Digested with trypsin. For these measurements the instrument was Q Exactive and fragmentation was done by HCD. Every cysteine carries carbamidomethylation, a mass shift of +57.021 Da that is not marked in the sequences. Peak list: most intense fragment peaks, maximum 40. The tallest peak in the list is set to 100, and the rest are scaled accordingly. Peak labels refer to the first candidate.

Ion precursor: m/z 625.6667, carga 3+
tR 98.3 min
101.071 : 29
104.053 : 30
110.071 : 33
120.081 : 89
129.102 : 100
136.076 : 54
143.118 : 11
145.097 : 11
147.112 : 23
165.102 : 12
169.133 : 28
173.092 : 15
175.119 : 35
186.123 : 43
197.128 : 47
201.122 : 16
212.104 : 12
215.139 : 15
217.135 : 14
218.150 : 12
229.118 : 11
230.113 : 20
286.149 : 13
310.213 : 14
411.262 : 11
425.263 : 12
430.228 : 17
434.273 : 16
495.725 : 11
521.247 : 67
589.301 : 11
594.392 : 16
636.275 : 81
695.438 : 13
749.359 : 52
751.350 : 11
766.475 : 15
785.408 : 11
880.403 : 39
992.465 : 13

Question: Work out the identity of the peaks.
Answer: 175.119 -> y1 +R, 521.247 -> y4 +SMQ, 636.275 -> y5 +D, 749.359 -> y6 +L, 880.403 -> y7 +M, 594.392 -> b6, 695.438 -> b7 +T, 766.475 -> b8 +A, 434.273 -> b9(2+) +T, 286.149 -> y2-NH3, 495.725 -> y8-H2O(2+), 425.263 -> b9-H2O(2+), 129.102 -> a2, 145.097 -> internal-TA-CO, 169.133 -> internal-PV-CO, 173.092 -> internal-TA, 186.123 -> internal-GK, 197.128 -> internal-PV, 201.122 -> internal-LD-CO, 212.104 -> internal-TQ-H2O, 215.139 -> internal-IT, 229.118 -> internal-LD, 230.113 -> internal-TQ, 310.213 -> internal-PVI, 101.071 -> imm(Q), 104.053 -> imm(M)

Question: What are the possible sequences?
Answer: VGKPVITATQMLDSMQR - very strong